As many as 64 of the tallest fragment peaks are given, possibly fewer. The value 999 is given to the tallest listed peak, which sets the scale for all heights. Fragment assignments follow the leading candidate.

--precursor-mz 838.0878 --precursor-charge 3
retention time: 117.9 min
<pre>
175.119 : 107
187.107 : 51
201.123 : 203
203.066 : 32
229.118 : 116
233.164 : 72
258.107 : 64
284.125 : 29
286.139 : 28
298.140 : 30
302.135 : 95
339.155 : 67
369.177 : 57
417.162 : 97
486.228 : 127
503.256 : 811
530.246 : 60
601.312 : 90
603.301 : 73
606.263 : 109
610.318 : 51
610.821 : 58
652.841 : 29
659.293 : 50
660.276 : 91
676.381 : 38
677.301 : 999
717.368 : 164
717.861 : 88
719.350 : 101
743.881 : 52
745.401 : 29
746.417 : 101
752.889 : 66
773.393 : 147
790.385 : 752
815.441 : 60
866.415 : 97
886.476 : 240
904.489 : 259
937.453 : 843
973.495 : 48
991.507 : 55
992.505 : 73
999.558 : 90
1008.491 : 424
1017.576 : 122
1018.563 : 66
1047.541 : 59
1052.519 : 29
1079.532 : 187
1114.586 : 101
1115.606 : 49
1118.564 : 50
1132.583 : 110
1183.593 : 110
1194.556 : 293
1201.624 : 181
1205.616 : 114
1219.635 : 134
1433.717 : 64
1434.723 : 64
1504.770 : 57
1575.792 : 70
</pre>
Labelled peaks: 175.12 y_1+ +R | 503.26 y_5+ | 677.30 y_6+ +C[Propionamide] | 339.16 y_6++ | 790.39 y_7+ +I | 937.45 y_8+ +F | 1008.49 y_9+ +A | 1079.53 y_10+ +A | 1194.56 y_11+ +D | 229.12 b_2+ +EV | 286.14 b_3+ +G | 904.49 b_9+ | 1017.58 b_10+ +L | 1132.58 b_11+ +D | 1219.64 b_12+ +S | 610.32 b_12++ | 1433.72 b_14+ +VD | 717.37 b_14++ | 1504.77 b_15+ +A | 752.89 b_15++ | 1575.79 b_16+ +A | 486.23 y_5-NH3+ | 659.29 y_6-H2O+ | 660.28 y_6-NH3+ | 1183.59 y_23-NH3++ | 369.18 b_4-H2O+ | 773.39 b_8-H2O+ | 886.48 b_9-H2O+ | 999.56 b_10-H2O+ | 1114.59 b_11-H2O+ | 1201.62 b_12-H2O+ | 601.31 b_12-H2O++ | 743.88 b_15-H2O++ | 201.12 a_2+ | 187.11 SV internal | 203.07 DS internal | 258.11 DAA internal | 284.13 DSV-H2O internal | 302.14 DSV internal | 417.16 DSVD internal | 610.82 b_12++ M+1 | 1434.72 b_14+ M+1
Call: EVGTPHGIILDSVDAAFIC[Propionamide]PGSSR
Match confidence: 90%
Mods: propionamide on C19
Formula: C109H174N30O36S
Calculated mass: 2511.2428 Da
Error: -0.5 ppm
Share of listed intensity explained: 84%
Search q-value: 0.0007
Stretches of unproven order: E1-V2, T4-I9, P20-S23

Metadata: Taxon: Homo sapiens. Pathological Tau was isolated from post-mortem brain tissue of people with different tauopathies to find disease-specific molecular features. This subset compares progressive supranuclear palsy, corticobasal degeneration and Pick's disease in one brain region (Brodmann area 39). Experimental condition: material: brain tissue, Brodmann area 39; extract: sarkosyl-insoluble fraction; clinical group: progressive supranuclear palsy. The peptides result from digestion with trypsin. Fragment spectra were generated by HCD and measured on Q Exactive HF.